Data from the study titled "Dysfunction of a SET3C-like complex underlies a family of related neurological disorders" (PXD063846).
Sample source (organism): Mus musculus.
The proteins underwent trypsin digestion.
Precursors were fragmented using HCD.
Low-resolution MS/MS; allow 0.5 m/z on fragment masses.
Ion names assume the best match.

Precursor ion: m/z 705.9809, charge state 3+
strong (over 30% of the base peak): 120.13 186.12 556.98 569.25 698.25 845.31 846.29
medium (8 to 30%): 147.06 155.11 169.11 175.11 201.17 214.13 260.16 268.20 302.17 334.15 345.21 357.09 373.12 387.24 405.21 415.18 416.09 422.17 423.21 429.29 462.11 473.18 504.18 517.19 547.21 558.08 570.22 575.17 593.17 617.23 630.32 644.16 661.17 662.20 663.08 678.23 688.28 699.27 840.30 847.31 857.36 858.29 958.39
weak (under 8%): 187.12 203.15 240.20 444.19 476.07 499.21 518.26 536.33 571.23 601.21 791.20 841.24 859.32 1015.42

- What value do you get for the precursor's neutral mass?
  M = (m/z − 1.00728) × 3 = 2114.921 Da.

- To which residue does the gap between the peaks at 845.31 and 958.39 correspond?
  The match is leucine or isoleucine (L/I): gap 113.08, residue mass 113.08.

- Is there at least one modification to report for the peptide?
  The answer is yes: carbamidomethylation on C6 and carbamidomethylation on C16.

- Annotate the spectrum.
  175.11 is y1 +R; 422.17 is y3 +C(+57.02)S; 569.25 is y4 +F; 698.25 is y5 +E; 845.31 is y6 +F; 958.39 is y7 +L; 1015.42 is y8 +G; 556.98 is y9²⁺ +P; 630.32 is y10²⁺ +F; 214.13 is b2 +NV; 661.17 is b6; 857.36 is b8 +PV; 644.16 is b6-NH3; 840.30 is b8-NH3; 186.12 is a2; 473.18 is a5; 120.13 is immonium F; 662.20 is b6 M+1; 699.27 is y5 M+1; 841.24 is b8-NH3 M+1; 846.29 is y6 M+1; 858.29 is b8 M+1

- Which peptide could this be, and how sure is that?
  NVGDDC(+57.02)PVFPGLFEFC(+57.02)SR
Probability: 99%

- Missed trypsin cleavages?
  No site was missed.

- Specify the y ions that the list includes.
  y1, y3, y4, y5, y6, y7, y8, y9 and y10.

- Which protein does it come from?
  Histone deacetylase 3 (Hdac3, O88895), residues 89 to 106.